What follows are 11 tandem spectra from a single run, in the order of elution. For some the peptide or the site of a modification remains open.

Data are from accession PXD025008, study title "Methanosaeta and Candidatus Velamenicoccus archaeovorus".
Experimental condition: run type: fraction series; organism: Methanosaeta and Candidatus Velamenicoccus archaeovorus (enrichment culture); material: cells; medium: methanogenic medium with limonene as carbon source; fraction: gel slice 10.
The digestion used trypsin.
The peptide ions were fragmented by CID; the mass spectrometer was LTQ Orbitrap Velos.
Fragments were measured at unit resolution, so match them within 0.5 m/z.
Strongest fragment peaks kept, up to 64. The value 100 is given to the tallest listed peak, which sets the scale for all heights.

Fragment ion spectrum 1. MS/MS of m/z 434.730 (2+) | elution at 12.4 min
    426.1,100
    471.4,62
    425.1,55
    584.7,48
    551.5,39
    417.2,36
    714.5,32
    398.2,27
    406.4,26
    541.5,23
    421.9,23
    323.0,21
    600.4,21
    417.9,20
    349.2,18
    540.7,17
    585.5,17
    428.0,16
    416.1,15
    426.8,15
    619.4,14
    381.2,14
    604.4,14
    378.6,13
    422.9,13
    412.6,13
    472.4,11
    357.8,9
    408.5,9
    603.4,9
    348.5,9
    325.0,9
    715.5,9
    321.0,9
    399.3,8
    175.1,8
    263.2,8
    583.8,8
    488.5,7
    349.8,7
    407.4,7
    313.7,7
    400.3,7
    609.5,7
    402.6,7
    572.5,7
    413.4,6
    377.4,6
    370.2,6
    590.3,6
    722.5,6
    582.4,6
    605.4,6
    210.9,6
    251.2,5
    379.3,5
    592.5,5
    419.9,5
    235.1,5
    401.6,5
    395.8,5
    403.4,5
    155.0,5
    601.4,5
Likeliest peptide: GPNEPGGIK 90%
Molecular formula: C37H61N11O13
Bond coverage: 6 of 8
Measured neutral mass: 867.445 Da
Annotated peaks:
    426.1,100 = precursor-H2O²⁺
    471.4,62 = y5
    425.1,55 = unknown
    584.7,48 = unknown
    551.5,39 = unknown
    417.2,36 = unknown
    714.5,32 = y7
    398.2,27 = b4
    406.4,26 = y8²⁺
    541.5,23 = unknown
    421.9,23 = unknown
    323.0,21 = unknown
    600.4,21 = y6
    417.9,20 = unknown
    349.2,18 = unknown
    540.7,17 = unknown
    585.5,17 = unknown
    428.0,16 = unknown
    416.1,15 = unknown
    426.8,15 = unknown
    619.4,14 = unknown
    381.2,14 = b4-NH3
    604.4,14 = unknown
    378.6,13 = unknown
    422.9,13 = unknown
    412.6,13 = unknown
    472.4,11 = y5 iso1
    357.8,9 = y7²⁺
    408.5,9 = unknown
    603.4,9 = unknown
    348.5,9 = unknown
    325.0,9 = unknown
    715.5,9 = y7 iso1
    321.0,9 = unknown
    399.3,8 = b4 iso1
    175.1,8 = unknown
    263.2,8 = unknown
    583.8,8 = unknown
    488.5,7 = unknown
    349.8,7 = unknown
    407.4,7 = unknown
    313.7,7 = unknown
    400.3,7 = unknown
    609.5,7 = b7
    402.6,7 = unknown
    572.5,7 = unknown
    413.4,6 = unknown
    377.4,6 = unknown
    370.2,6 = a4
    590.3,6 = unknown
    722.5,6 = b8
    582.4,6 = y6-H2O
    605.4,6 = unknown
    210.9,6 = unknown
    251.2,5 = b3-H2O
    379.3,5 = unknown
    592.5,5 = b7-NH3
    419.9,5 = unknown
    235.1,5 = unknown
    401.6,5 = unknown
    395.8,5 = unknown
    403.4,5 = unknown
    155.0,5 = b2
    601.4,5 = y6 iso1

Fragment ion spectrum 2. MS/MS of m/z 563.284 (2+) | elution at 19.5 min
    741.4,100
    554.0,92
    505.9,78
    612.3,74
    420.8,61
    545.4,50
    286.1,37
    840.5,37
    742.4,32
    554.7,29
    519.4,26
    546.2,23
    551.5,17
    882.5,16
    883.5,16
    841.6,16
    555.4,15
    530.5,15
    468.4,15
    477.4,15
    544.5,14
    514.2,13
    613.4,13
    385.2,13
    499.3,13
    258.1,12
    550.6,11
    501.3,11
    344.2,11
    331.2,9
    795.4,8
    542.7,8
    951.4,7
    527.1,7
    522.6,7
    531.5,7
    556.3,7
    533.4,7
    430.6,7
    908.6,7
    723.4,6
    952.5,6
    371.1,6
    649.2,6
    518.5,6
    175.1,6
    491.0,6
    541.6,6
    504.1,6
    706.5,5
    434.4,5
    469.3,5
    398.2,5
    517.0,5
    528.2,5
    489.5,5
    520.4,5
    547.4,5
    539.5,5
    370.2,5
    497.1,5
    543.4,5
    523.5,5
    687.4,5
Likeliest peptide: DGLVEGSHGVR 99%
Molecular formula: C46H76N16O17
Bond coverage: 9 of 10
Measured neutral mass: 1124.553 Da
Annotated peaks:
    741.4,100 = y7
    554.0,92 = precursor-H2O²⁺
    505.9,78 = y10²⁺
    612.3,74 = y6
    420.8,61 = y8²⁺
    545.4,50 = unknown
    286.1,37 = b3
    840.5,37 = y8
    742.4,32 = y7 iso1
    554.7,29 = unknown
    519.4,26 = unknown
    546.2,23 = unknown
    551.5,17 = unknown
    882.5,16 = unknown
    883.5,16 = unknown
    841.6,16 = y8 iso1
    555.4,15 = y5
    530.5,15 = unknown
    468.4,15 = y4
    477.4,15 = y9²⁺
    544.5,14 = unknown
    514.2,13 = b5
    613.4,13 = y6 iso1
    385.2,13 = b4
    499.3,13 = unknown
    258.1,12 = a3
    550.6,11 = unknown
    501.3,11 = unknown
    344.2,11 = unknown
    331.2,9 = y3
    795.4,8 = b8
    542.7,8 = unknown
    951.4,7 = b10
    527.1,7 = unknown
    522.6,7 = unknown
    531.5,7 = unknown
    556.3,7 = y5 iso1
    533.4,7 = unknown
    430.6,7 = unknown
    908.6,7 = unknown
    723.4,6 = y7-H2O
    952.5,6 = unknown
    371.1,6 = unknown
    649.2,6 = unknown
    518.5,6 = unknown
    175.1,6 = y1
    491.0,6 = unknown
    541.6,6 = unknown
    504.1,6 = unknown
    706.5,5 = unknown
    434.4,5 = unknown
    469.3,5 = y4 iso1
    398.2,5 = unknown
    517.0,5 = unknown
    528.2,5 = unknown
    489.5,5 = unknown
    520.4,5 = unknown
    547.4,5 = unknown
    539.5,5 = unknown
    370.2,5 = unknown
    497.1,5 = unknown
    543.4,5 = unknown
    523.5,5 = unknown
    687.4,5 = unknown

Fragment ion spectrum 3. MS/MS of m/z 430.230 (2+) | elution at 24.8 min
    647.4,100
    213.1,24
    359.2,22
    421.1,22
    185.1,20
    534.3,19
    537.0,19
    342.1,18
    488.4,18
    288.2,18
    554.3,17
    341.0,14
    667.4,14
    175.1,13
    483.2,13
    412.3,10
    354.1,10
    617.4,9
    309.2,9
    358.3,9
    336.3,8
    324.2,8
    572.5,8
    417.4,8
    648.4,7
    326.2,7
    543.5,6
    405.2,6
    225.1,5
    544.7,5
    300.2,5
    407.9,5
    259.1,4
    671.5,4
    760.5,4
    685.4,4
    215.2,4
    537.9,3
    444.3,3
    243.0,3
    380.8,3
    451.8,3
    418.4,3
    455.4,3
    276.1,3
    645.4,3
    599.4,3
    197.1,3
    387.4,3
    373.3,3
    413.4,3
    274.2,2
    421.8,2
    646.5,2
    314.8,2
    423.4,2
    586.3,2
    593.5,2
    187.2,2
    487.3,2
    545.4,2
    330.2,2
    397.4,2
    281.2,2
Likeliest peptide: ELEEALR 80%
Measured neutral mass: 858.445 Da
Annotated peaks:
    647.4,100 = unknown
    213.1,24 = unknown
    359.2,22 = y3
    421.1,22 = precursor-H2O²⁺
    185.1,20 = unknown
    534.3,19 = unknown
    537.0,19 = unknown
    342.1,18 = unknown
    488.4,18 = y4
    288.2,18 = y2
    554.3,17 = b5-H2O
    341.0,14 = unknown
    667.4,14 = b6-H2O
    175.1,13 = y1
    483.2,13 = b4-H2O
    412.3,10 = unknown
    354.1,10 = b3-H2O
    617.4,9 = y5
    309.2,9 = y5²⁺
    358.3,9 = unknown
    336.3,8 = unknown
    324.2,8 = unknown
    572.5,8 = unknown
    417.4,8 = unknown
    648.4,7 = unknown
    326.2,7 = unknown
    543.5,6 = unknown
    405.2,6 = unknown
    225.1,5 = b2-H2O
    544.7,5 = unknown
    300.2,5 = unknown
    407.9,5 = unknown
    259.1,4 = unknown
    671.5,4 = unknown
    760.5,4 = unknown
    685.4,4 = b6
    215.2,4 = a2
    537.9,3 = unknown
    444.3,3 = unknown
    243.0,3 = unknown
    380.8,3 = unknown
    451.8,3 = unknown
    418.4,3 = unknown
    455.4,3 = unknown
    276.1,3 = unknown
    645.4,3 = unknown
    599.4,3 = y5-H2O
    197.1,3 = unknown
    387.4,3 = unknown
    373.3,3 = unknown
    413.4,3 = unknown
    274.2,2 = unknown
    421.8,2 = unknown
    646.5,2 = unknown
    314.8,2 = unknown
    423.4,2 = unknown
    586.3,2 = unknown
    593.5,2 = unknown
    187.2,2 = unknown
    487.3,2 = unknown
    545.4,2 = unknown
    330.2,2 = unknown
    397.4,2 = unknown
    281.2,2 = unknown

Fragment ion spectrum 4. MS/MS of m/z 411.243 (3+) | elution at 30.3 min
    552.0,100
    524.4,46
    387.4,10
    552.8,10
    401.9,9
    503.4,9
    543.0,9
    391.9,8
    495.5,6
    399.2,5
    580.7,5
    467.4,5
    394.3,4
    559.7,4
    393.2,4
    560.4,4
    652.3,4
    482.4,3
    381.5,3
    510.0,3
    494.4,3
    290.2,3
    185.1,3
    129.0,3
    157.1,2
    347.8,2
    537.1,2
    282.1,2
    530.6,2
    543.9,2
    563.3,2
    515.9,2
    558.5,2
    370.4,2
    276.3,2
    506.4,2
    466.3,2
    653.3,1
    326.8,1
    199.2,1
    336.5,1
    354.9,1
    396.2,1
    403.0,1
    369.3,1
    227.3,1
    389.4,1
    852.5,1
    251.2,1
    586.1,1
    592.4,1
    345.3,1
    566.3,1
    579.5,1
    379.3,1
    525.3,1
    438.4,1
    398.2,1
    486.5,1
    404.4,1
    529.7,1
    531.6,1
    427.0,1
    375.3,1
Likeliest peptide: ALNVYLGTRPK 98%
Molecular formula: C56H94N16O15
Bond coverage: 3 of 10
Measured neutral mass: 1230.707 Da
Annotated peaks:
    552.0,100 = unknown
    524.4,46 = y9²⁺
    387.4,10 = unknown
    552.8,10 = unknown
    401.9,9 = unknown
    503.4,9 = unknown
    543.0,9 = b10²⁺
    391.9,8 = unknown
    495.5,6 = unknown
    399.2,5 = unknown
    580.7,5 = unknown
    467.4,5 = y8²⁺
    394.3,4 = unknown
    559.7,4 = unknown
    393.2,4 = unknown
    560.4,4 = unknown
    652.3,4 = unknown
    482.4,3 = unknown
    381.5,3 = unknown
    510.0,3 = unknown
    494.4,3 = unknown
    290.2,3 = unknown
    185.1,3 = b2
    129.0,3 = y1-H2O
    157.1,2 = a2
    347.8,2 = unknown
    537.1,2 = unknown
    282.1,2 = b3-NH3
    530.6,2 = unknown
    543.9,2 = unknown
    563.3,2 = unknown
    515.9,2 = unknown
    558.5,2 = unknown
    370.4,2 = unknown
    276.3,2 = unknown
    506.4,2 = unknown
    466.3,2 = unknown
    653.3,1 = unknown
    326.8,1 = unknown
    199.2,1 = unknown
    336.5,1 = unknown
    354.9,1 = unknown
    396.2,1 = unknown
    403.0,1 = unknown
    369.3,1 = unknown
    227.3,1 = unknown
    389.4,1 = unknown
    852.5,1 = unknown
    251.2,1 = unknown
    586.1,1 = unknown
    592.4,1 = unknown
    345.3,1 = unknown
    566.3,1 = unknown
    579.5,1 = unknown
    379.3,1 = unknown
    525.3,1 = unknown
    438.4,1 = unknown
    398.2,1 = unknown
    486.5,1 = unknown
    404.4,1 = unknown
    529.7,1 = unknown
    531.6,1 = unknown
    427.0,1 = unknown
    375.3,1 = unknown

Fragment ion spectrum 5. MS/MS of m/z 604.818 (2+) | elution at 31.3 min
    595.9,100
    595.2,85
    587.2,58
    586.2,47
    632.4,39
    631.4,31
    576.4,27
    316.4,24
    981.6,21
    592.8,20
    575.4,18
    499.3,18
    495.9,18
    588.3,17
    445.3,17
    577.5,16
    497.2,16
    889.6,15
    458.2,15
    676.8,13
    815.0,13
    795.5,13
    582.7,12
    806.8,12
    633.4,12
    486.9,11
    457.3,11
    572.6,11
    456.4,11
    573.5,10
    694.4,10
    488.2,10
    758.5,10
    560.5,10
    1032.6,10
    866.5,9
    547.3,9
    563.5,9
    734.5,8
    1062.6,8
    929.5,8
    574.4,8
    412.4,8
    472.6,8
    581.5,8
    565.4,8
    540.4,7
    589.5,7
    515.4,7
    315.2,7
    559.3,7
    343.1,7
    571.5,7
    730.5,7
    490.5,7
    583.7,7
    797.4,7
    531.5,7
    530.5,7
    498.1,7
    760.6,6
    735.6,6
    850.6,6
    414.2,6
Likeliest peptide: not identified
Measured neutral mass: 1207.621 Da

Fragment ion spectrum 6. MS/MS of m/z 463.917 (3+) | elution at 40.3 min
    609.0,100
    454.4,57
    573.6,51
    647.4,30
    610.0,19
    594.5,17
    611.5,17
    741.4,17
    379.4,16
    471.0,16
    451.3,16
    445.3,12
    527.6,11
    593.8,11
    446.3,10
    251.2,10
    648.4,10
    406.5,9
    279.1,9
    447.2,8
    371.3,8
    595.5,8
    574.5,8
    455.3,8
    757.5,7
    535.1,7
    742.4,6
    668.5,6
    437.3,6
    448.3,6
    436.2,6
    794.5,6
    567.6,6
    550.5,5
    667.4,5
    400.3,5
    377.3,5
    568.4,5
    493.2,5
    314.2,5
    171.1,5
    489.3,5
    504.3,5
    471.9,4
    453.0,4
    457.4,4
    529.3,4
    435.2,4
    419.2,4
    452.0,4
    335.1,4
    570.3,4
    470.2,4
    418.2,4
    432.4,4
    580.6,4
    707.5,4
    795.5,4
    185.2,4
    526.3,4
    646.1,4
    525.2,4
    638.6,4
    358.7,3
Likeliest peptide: unidentified
Measured neutral mass: 1388.729 Da

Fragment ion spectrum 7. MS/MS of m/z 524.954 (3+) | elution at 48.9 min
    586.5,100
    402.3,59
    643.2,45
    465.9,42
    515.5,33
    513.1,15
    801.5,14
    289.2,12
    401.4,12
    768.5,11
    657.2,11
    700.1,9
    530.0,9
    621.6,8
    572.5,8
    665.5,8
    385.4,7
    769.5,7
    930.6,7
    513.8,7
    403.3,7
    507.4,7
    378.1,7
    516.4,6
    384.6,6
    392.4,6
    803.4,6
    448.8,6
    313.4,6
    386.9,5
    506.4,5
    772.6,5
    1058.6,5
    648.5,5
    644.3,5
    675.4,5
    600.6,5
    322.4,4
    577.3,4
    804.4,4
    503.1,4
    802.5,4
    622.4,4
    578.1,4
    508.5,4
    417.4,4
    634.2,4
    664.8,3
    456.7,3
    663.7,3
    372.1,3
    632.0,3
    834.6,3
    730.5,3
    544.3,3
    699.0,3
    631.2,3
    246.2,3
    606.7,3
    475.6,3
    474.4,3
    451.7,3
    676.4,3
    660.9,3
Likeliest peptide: no confident match
Measured neutral mass: 1571.840 Da

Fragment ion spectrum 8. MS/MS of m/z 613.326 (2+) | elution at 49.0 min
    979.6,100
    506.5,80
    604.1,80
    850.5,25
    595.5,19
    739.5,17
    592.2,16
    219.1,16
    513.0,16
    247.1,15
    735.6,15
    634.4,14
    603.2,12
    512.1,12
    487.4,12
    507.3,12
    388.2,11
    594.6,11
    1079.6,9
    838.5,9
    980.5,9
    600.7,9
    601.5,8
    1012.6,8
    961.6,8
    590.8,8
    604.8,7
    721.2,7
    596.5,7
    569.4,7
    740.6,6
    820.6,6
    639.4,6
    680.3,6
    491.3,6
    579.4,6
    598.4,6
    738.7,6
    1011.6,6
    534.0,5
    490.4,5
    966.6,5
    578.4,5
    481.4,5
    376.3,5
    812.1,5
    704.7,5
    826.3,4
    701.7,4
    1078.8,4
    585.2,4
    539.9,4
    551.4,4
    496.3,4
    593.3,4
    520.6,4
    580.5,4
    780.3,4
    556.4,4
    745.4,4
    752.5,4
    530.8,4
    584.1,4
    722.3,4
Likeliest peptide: DFLDTVFQLK 40%; alternatively DFLDTFVQLK 40%
Measured neutral mass: 1224.637 Da
Annotated peaks (best match):
    979.6,100 = unknown
    506.5,80 = unknown
    604.1,80 = precursor-H2O²⁺
    850.5,25 = y7
    595.5,19 = unknown
    739.5,17 = unknown
    592.2,16 = b5
    219.1,16 = unknown
    513.0,16 = unknown
    247.1,15 = unknown
    735.6,15 = y6
    634.4,14 = y5
    603.2,12 = unknown
    512.1,12 = unknown
    487.4,12 = unknown
    507.3,12 = unknown
    388.2,11 = y3
    594.6,11 = unknown
    1079.6,9 = b9
    838.5,9 = b7
    980.5,9 = unknown
    600.7,9 = unknown
    601.5,8 = unknown
    1012.6,8 = unknown
    961.6,8 = unknown
    590.8,8 = unknown
    604.8,7 = unknown
    721.2,7 = unknown
    596.5,7 = unknown
    569.4,7 = unknown
    740.6,6 = unknown
    820.6,6 = b7-H2O
    639.4,6 = unknown
    680.3,6 = unknown
    491.3,6 = b4
    579.4,6 = unknown
    598.4,6 = unknown
    738.7,6 = unknown
    1011.6,6 = unknown
    534.0,5 = unknown
    490.4,5 = unknown
    966.6,5 = b8
    578.4,5 = unknown
    481.4,5 = unknown
    376.3,5 = b3
    812.1,5 = unknown
    704.7,5 = unknown
    826.3,4 = unknown
    701.7,4 = unknown
    1078.8,4 = unknown
    585.2,4 = unknown
    539.9,4 = unknown
    551.4,4 = unknown
    496.3,4 = unknown
    593.3,4 = b5 iso1
    520.6,4 = unknown
    580.5,4 = unknown
    780.3,4 = unknown
    556.4,4 = unknown
    745.4,4 = unknown
    752.5,4 = unknown
    530.8,4 = unknown
    584.1,4 = unknown
    722.3,4 = unknown

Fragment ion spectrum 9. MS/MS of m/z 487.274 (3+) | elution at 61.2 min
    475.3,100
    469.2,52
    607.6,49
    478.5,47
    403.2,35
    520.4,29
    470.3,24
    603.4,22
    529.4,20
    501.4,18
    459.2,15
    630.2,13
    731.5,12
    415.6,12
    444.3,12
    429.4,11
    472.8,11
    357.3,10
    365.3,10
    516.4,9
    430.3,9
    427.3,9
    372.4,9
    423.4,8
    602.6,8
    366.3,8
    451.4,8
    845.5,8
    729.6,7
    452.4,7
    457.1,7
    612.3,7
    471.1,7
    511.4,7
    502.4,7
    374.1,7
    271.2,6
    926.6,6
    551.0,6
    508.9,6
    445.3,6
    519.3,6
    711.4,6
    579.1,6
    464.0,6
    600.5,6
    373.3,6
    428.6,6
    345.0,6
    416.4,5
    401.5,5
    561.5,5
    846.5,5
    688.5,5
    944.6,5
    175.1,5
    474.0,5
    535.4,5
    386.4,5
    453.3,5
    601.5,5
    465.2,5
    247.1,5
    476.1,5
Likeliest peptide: no peptide assigned
Measured neutral mass: 1458.800 Da

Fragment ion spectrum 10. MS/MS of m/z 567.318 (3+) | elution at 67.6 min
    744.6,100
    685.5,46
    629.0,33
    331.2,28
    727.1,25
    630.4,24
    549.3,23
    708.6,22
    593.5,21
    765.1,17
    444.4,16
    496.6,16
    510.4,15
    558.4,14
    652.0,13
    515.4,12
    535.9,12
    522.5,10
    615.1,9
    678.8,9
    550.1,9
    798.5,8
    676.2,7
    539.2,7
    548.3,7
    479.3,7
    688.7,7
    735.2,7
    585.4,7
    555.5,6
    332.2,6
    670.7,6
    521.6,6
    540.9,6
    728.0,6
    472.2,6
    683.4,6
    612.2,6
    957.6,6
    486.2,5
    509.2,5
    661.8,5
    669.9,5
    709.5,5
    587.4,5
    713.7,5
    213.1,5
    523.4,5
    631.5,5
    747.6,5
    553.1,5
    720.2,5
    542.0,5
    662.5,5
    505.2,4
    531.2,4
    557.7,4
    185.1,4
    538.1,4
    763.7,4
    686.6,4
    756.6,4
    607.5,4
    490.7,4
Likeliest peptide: no peptide assigned
Measured neutral mass: 1698.932 Da

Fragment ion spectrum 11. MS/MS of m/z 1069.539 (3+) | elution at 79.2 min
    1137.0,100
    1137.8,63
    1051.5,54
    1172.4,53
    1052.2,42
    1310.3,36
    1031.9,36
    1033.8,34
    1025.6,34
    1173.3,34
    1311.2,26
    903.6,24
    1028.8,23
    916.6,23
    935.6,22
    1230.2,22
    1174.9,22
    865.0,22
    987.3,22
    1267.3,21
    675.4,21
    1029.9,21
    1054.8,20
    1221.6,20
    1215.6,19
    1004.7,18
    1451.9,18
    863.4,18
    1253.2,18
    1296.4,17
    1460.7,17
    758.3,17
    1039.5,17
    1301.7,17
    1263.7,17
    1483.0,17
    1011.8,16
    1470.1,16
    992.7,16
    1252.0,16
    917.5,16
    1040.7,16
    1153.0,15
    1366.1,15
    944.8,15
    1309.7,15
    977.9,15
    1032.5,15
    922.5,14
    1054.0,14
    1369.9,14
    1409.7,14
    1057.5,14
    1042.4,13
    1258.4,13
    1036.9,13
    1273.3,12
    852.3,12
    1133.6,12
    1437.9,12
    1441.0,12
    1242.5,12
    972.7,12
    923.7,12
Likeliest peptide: unknown
Measured neutral mass: 3205.595 Da